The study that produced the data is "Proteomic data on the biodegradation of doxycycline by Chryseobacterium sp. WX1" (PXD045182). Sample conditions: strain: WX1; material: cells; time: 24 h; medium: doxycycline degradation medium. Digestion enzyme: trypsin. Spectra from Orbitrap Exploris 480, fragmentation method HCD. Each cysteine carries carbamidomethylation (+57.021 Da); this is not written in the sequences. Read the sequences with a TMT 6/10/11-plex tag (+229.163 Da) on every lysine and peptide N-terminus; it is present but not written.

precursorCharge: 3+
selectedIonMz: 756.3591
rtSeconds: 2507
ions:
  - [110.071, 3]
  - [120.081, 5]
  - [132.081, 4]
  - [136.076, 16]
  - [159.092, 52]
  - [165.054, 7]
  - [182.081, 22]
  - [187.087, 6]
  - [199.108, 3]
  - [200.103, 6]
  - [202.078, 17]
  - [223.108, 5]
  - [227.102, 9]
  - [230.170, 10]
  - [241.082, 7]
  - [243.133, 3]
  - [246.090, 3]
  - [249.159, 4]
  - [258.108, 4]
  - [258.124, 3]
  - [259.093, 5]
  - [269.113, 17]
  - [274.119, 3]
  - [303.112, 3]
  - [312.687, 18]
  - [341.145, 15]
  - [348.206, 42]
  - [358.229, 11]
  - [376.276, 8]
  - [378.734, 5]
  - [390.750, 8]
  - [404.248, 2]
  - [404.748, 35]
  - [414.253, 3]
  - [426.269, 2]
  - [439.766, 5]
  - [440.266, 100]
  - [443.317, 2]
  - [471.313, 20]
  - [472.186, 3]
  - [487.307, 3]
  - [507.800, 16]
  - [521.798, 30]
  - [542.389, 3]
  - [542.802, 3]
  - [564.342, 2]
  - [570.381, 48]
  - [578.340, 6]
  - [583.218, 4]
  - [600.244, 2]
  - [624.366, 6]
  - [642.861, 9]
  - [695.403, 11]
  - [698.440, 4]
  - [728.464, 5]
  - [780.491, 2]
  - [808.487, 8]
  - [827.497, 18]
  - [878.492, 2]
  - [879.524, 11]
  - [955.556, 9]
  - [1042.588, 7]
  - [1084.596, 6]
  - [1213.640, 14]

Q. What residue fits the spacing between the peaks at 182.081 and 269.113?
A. For a gap of 87.032, the match is serine (S), with residue mass 87.032.

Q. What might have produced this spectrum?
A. QLVWAQEEPENMGAWSY (confidence 99%)

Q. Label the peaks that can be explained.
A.
immonium W	159.092
b3	570.381
y1	182.081
b2	471.313
b5	827.497
y2	269.113
immonium Y	136.076
internal PEN	341.145
b8	1213.640
b1	358.229
tag ion	230.170
b6	955.556
b7	1084.596
internal PENM	472.186
a3	542.389
internal NMG	303.112
a2	443.317
internal PENMGA	600.244

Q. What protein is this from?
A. oxoglutarate dehydrogenase (succinyl-transferring) (EU348_07545, A0A411DKZ5, Chryseobacterium indologenes), residues 868 to 884.

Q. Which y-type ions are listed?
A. y1 and y2.